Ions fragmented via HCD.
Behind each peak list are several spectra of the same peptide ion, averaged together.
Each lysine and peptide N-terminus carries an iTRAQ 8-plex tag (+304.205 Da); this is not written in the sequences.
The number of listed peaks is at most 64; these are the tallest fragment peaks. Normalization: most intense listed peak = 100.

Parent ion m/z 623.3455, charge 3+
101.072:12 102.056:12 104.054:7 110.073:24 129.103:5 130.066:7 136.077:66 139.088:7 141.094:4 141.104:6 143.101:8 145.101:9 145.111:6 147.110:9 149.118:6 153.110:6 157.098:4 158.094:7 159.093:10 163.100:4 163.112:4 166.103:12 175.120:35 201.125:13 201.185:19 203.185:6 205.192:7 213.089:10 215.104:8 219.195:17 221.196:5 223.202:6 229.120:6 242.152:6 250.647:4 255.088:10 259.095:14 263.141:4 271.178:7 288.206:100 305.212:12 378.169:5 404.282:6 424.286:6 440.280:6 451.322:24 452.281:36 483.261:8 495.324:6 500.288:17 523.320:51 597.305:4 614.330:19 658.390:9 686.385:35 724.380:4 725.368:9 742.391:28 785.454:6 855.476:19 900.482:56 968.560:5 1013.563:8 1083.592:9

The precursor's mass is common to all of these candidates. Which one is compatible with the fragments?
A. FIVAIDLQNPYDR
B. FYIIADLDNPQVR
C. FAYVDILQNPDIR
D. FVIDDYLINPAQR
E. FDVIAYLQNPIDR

Chosen: C (FAYVDILQNPDIR). Matching the b and y ions to the spectrum gives 2 for A, 2 for B, 15 for C, 2 for D and 8 for E.

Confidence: 99%
Fragment matches: 101.07 [immonium Q], 136.08 [immonium Y], 158.09 [y1-NH3], 175.12 [y1], 201.13 [int. DI-CO], 213.09 [int. PD], 215.10 [int. VD], 229.12 [int. DI], 242.15 [int. LQ], 250.65 [y4++], 263.14 [int. YV], 271.18 [y2-NH3], 288.21 [y2], 305.21 [cleaved tag], 378.17 [int. YVD], 424.29 [a1], 452.28 [b1], 483.26 [y4-NH3], 495.32 [a2], 500.29 [y4], 523.32 [b2], 597.31 [y5-NH3], 614.33 [y5], 658.39 [a3], 686.39 [b3], 724.38 [y6-H2O], 725.37 [y6-NH3], 742.39 [y6], 785.45 [b4], 855.48 [y7], 900.48 [b5], 968.56 [y8], 1013.56 [b6], 1083.59 [y9]